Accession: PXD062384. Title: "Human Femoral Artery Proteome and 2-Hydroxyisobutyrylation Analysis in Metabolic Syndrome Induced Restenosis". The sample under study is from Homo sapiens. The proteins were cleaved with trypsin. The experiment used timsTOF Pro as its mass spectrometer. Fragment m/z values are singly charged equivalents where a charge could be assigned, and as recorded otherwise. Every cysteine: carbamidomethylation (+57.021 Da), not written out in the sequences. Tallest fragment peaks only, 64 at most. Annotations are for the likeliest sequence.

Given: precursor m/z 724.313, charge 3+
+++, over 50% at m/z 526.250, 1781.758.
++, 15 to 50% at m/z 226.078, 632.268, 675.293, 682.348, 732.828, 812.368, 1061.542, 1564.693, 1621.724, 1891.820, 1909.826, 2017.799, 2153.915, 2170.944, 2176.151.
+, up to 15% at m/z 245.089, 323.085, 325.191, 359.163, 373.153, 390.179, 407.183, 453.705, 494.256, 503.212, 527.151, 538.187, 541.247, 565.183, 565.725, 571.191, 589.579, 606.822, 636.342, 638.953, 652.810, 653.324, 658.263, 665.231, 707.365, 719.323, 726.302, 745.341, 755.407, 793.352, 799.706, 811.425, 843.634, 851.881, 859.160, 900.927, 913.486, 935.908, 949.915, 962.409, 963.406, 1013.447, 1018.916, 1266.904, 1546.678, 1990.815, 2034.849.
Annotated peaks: 1564.693 -> y12 | 1621.724 -> y13 | 1781.758 -> y14 | 1909.826 -> y15 | 675.293 -> y16^3+ | 390.179 -> b3 | 1891.820 -> y15-18 | 373.153 -> b3-17
Likeliest peptide: FNQCGTCNEFKECHAIR (confidence 90%)
Mods: only the fixed ones; Formula: C89H135N29O29S3; Calculated monoisotopic mass: 2169.9143 Da; Intensity explained: 28%; Cleavages seen: 5 of 16; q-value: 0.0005; Protein match: Cathepsin Z (CTSZ, Q9UBR2); Protein's organism: Homo sapiens; Neutral mass: 2169.917 Da